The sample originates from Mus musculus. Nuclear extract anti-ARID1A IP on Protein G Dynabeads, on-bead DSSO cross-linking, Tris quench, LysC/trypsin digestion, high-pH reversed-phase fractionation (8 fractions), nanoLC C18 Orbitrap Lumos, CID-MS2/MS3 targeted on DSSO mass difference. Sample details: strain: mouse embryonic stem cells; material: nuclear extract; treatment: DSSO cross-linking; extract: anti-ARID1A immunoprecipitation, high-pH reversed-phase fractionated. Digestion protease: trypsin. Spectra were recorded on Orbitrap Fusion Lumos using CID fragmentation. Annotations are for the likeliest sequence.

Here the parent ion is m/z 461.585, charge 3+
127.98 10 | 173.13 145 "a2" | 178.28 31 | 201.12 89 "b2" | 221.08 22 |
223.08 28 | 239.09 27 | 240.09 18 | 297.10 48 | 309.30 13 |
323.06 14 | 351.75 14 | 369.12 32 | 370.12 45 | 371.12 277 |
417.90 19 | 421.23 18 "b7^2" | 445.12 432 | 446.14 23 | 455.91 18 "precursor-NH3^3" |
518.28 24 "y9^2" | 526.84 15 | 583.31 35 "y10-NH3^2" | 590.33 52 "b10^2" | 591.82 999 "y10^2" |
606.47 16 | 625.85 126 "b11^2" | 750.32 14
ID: SIFDHIKLPQAN [90%]
Elemental formula: C63H99N17O18
Calculated mass: 1381.7354 Da
Intensity explained: 58%
Bonds covered: 5 of 11
Protein: Bcl-2-associated transcription factor 1 (Bclaf1, Q8K019)
Location: 585-596
Measured neutral mass: 1381.733 Da
Cleavage: one end was not made by the enzyme
Residues whose order the peaks leave open: S1-I2, D4-K7, L8-Q10